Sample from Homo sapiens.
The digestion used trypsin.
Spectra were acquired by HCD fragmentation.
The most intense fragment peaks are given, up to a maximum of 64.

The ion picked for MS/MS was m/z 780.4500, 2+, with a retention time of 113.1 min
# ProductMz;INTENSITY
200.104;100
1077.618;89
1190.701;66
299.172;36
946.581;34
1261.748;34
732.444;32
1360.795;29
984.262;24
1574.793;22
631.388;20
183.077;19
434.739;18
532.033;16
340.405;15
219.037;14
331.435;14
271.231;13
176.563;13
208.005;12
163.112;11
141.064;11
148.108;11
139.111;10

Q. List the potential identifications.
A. AQVALMTLTLFPVR, 90%

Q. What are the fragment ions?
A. 631.388 y5, 732.444 y6 +T, 946.581 y8 +TL, 1077.618 y9 +M, 1190.701 y10 +L, 1261.748 y11 +A, 1360.795 y12 +V, 200.104 b2 +AQ, 299.172 b3 +V, 183.077 b2-NH3

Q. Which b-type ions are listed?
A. b2 and b3.

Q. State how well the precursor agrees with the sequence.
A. The calculated m/z is 780.4525, so the error is -3.3 ppm.

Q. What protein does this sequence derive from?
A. Lysophosphatidylcholine acyltransferase 1 (LPCAT1, Q8NF37), residues 44 to 57.

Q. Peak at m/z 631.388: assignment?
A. For m/z 631.388, the assignment is y5: the last 5 residues (LFPVR), charge 1+.